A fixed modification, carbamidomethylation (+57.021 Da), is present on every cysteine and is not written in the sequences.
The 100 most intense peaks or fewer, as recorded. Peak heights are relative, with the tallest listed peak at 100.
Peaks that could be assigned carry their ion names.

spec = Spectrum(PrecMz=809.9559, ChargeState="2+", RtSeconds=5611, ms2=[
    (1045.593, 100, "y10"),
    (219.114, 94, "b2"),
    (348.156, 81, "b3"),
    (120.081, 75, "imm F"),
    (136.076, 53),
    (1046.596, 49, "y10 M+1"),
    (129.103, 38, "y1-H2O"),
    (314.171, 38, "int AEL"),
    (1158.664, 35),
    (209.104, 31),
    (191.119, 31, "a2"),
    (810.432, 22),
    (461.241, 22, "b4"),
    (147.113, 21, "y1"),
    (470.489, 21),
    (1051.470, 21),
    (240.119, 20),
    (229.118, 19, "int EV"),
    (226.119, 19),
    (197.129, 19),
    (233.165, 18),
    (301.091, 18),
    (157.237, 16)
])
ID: FAELLGEVVVADTKK - 0.90
Molecular formula: C74H123N17O23
Monoisotopic mass: 1617.8978 Da
Error: -0.3 ppm
Share of listed intensity explained: 66%
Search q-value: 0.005
Precursor neutral mass: 1617.897 Da

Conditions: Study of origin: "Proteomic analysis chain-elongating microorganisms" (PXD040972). Proteins were proteolysed with trypsin. Fragmentation was carried out by HCD, with Q Exactive as the instrument.